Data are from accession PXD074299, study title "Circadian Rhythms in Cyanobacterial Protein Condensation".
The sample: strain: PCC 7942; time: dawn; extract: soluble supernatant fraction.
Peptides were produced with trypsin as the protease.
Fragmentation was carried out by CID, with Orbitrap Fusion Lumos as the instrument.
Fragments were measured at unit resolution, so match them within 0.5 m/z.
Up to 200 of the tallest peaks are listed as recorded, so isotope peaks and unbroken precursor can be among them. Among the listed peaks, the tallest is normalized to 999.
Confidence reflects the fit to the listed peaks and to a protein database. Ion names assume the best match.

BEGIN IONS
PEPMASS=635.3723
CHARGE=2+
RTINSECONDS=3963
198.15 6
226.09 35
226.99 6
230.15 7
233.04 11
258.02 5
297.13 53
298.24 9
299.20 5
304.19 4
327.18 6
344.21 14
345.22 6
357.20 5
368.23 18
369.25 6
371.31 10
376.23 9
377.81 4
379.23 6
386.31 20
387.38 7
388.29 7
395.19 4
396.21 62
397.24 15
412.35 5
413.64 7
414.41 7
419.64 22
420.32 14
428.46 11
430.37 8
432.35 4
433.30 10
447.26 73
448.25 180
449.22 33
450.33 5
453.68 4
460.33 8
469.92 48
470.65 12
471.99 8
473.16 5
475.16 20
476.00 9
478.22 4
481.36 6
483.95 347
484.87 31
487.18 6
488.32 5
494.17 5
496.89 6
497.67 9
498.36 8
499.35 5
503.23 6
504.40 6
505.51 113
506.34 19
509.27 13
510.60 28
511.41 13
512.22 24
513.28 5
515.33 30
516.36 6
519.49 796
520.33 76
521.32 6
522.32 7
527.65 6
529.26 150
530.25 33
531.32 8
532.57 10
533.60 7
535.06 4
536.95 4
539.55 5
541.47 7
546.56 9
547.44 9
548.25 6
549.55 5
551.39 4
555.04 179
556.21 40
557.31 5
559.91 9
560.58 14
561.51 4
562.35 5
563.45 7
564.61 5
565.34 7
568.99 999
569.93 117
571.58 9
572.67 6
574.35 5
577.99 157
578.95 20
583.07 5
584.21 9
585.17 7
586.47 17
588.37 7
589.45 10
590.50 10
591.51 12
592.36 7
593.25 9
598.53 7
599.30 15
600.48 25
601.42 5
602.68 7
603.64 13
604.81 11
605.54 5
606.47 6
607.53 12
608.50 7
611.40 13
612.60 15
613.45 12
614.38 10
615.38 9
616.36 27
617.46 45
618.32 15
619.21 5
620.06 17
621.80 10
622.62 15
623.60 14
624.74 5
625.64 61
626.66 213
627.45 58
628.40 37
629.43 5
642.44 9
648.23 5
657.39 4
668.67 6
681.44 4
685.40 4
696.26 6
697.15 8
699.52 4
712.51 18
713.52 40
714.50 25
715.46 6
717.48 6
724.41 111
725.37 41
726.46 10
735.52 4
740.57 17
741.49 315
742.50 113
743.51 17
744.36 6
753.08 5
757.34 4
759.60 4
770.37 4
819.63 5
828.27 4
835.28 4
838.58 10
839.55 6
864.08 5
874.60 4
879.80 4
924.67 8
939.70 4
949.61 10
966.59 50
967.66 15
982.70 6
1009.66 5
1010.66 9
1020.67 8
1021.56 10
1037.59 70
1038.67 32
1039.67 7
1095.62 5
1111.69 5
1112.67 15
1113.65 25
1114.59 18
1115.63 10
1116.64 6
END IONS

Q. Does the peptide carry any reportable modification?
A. Yes. What should be reported: a TMT 6/10/11-plex tag on the N-terminus.

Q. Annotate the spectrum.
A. y5 = 529.26 | b1 +(tmt)-R = 386.31 | b2 +E = 515.33 | b4 +LL = 741.49 | b6 +PQ = 966.59 | b6(2+) = 483.95 | b7 +A = 1037.59 | b7(2+) = 519.49 | b8(2+) +V = 568.99 | y5-NH3 = 512.22 | b4-NH3 = 724.41 | a3 = 600.48 | a4 = 713.52 | parent-H2O(2+) = 626.66 | b1+i = 387.38 | y5-NH3+i = 513.28 | b2+i = 516.36 | y5+i = 530.25 | b4-NH3+i = 725.37 | b4+i = 742.50 | b6+i = 967.66 | b7+i = 1038.67

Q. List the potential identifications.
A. (tmt)-RELLPQAVD
Confidence in the match: 0.99

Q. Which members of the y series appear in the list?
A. y5.